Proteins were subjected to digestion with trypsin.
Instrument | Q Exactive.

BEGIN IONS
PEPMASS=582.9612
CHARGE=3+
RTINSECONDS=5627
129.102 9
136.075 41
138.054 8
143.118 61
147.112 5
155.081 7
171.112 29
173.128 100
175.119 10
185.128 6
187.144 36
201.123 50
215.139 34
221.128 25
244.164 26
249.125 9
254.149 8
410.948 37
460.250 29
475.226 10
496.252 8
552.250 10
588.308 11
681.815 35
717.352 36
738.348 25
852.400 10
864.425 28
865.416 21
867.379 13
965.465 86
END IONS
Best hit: GITIATSHVEYDSPTR - 0.90
Molecular formula: C75H119N21O27 | Monoisotopic mass: 1745.8584 Da | Mass error: +1.9 ppm | Matched intensity: 35% | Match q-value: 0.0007 | Precursor neutral mass: 1745.862 Da | Order not fixed by the main ion series: G1-I2, T3-I4, A5-S7, H8-V9, Y11-D12, S13-T15
Peak annotations: 175.12 = y1+ | 460.25 = y4+ | 738.35 = y6+ | 867.38 = y7+ | 552.25 = y9++ | 681.82 = y12++ | 171.11 = b2+ | 254.15 = b3-H2O+ | 143.12 = a2+ | 244.16 = a3+ | 136.08 = Y immonium